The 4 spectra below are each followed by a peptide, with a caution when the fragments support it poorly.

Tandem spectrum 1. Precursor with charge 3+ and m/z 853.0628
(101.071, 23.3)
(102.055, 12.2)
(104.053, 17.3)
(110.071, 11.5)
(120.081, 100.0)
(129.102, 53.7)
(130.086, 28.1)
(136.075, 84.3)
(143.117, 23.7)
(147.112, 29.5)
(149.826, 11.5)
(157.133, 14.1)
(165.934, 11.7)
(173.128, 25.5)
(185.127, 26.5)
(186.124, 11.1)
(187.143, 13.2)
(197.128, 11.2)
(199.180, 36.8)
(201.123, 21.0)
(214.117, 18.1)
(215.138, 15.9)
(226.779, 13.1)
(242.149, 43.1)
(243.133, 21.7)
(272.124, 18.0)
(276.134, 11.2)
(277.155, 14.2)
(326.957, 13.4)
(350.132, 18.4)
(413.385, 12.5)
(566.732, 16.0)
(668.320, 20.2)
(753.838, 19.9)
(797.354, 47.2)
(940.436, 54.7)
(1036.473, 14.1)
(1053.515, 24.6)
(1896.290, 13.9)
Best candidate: M(+15.99)VHNGIEYGDMQLIAEAYDIMK
Confidence in the match: 90%
PTMs: oxidation on M1
Elemental formula: C111H173N27O36S3
Error: -1.3 ppm
Observed mass: 2556.167 Da
Peak annotations: 101.071 is Q immonium; 102.055 is E immonium; 104.053 is M immonium; 110.071 is H immonium; 129.102 is y(1)-H2O; 130.086 is y(1)-NH3; 136.075 is Y immonium; 147.112 is y(1); 272.124 is internal-AEA; 350.132 is internal-EYG; 566.732 is b(10) 2+; 668.320 is b(6); 797.354 is b(7); 940.436 is y(8); 1036.473 is y(9)-NH3; 1053.515 is y(9)

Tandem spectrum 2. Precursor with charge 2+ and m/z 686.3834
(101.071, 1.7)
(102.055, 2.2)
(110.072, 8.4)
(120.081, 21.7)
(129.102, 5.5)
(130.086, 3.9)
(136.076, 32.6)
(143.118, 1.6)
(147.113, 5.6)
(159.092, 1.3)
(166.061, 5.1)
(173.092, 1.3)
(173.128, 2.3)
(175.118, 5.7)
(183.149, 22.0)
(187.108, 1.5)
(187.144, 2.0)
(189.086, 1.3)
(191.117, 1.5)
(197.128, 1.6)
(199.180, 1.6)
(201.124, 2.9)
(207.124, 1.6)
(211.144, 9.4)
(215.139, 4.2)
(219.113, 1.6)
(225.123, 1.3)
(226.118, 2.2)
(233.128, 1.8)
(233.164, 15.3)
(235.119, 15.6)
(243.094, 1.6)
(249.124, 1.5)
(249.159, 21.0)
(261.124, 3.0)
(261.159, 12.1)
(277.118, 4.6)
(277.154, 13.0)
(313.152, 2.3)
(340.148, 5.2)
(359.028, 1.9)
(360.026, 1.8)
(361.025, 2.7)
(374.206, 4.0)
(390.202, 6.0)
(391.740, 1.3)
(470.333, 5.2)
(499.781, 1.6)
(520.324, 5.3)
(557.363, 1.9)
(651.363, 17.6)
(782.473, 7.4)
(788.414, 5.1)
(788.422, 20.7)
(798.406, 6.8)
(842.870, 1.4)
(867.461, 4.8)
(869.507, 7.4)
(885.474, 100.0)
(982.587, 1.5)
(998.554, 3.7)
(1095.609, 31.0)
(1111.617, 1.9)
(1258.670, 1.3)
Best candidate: IYPLPHMFVVR
Confidence in the match: 99%
PTMs: none
Elemental formula: C67H102N16O13S
Error: -0.8 ppm
Observed mass: 1370.752 Da
Peak annotations: 110.072 is H immonium; 120.081 is F immonium; 136.076 is Y immonium; 175.118 is y(1); 183.149 is internal-PL-CO; 207.124 is internal-PH-CO; 211.144 is internal-PL; 233.128 is internal-YP-CO; 235.119 is internal-PH; 249.159 is a(2); 261.124 is internal-YP; 277.154 is b(2); 374.206 is b(3); 499.781 is y(8) 2+; 520.324 is y(4); 651.363 is y(5); 788.422 is y(6); 885.474 is y(7); 998.554 is y(8); 1095.609 is y(9); 1258.670 is y(10)

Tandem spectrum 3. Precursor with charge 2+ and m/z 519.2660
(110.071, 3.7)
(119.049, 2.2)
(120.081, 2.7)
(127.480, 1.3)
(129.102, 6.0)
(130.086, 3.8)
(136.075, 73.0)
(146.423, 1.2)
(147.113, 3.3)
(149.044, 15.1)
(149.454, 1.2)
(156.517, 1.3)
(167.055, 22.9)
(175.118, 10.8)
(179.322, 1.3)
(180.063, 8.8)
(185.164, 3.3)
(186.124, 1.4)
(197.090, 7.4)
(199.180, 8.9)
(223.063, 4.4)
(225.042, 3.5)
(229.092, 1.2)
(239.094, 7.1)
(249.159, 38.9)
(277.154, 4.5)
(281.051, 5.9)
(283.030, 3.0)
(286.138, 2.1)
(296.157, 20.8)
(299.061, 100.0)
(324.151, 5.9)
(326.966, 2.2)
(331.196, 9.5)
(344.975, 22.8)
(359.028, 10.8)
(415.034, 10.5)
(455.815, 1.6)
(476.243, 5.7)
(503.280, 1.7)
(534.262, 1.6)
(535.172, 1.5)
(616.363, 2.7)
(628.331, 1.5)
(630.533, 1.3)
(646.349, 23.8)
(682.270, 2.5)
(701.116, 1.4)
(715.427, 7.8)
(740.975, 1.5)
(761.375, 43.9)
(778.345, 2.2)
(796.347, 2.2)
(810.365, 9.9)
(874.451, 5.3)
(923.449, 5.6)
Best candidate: YLDGLTAER
Confidence in the match: 75%
Observed mass: 1036.517 Da
Peak annotations: 136.075 is Y immonium; 175.118 is y(1); 249.159 is a(2); 277.154 is b(2); 286.138 is internal-LDG; 476.243 is y(4); 646.349 is y(6); 761.375 is y(7); 874.451 is y(8)

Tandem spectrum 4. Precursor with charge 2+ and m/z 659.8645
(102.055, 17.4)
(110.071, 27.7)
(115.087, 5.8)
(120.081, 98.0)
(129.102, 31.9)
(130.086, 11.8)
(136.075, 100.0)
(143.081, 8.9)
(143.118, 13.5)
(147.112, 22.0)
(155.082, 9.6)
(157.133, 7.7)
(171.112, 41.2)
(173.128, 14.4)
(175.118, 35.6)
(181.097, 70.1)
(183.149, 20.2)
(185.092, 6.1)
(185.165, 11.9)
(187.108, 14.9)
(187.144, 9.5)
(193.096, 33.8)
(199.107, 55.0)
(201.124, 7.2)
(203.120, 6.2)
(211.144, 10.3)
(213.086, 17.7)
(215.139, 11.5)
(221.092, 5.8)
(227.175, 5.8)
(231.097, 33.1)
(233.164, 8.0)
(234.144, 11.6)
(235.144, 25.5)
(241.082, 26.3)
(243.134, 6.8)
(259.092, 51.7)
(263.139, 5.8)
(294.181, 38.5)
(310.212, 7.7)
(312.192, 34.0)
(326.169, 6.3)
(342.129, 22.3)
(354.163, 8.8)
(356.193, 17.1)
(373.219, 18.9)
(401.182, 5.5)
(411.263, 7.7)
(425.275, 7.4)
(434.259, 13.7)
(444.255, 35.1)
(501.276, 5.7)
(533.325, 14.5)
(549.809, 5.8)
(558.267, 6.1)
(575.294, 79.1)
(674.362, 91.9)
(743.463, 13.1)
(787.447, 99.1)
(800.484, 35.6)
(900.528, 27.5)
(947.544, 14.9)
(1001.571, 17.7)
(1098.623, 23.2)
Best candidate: EEIFGPIVTVSK
Confidence in the match: 95%
PTMs: none
Elemental formula: C61H99N13O19
Error: -2.7 ppm
Observed mass: 1317.714 Da
Peak annotations: 102.055 is a(1); 120.081 is F immonium; 129.102 is y(1)-H2O; 130.086 is y(1)-NH3; 147.112 is y(1); 231.097 is a(2); 234.144 is y(2); 241.082 is b(2)-H2O; 259.092 is b(2); 310.212 is internal-PIV; 354.163 is b(3)-H2O; 434.259 is y(4); 533.325 is y(5); 743.463 is y(7); 800.484 is y(8); 947.544 is y(9)

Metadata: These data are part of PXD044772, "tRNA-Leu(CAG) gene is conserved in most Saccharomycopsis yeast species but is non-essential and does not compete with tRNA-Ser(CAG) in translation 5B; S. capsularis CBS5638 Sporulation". The sample derives from Saccharomycopsis capsularis. Proteins were digested with trypsin. Data acquired on Q Exactive. Fragment peaks have been charge-reduced to 1+ wherever their charge could be determined.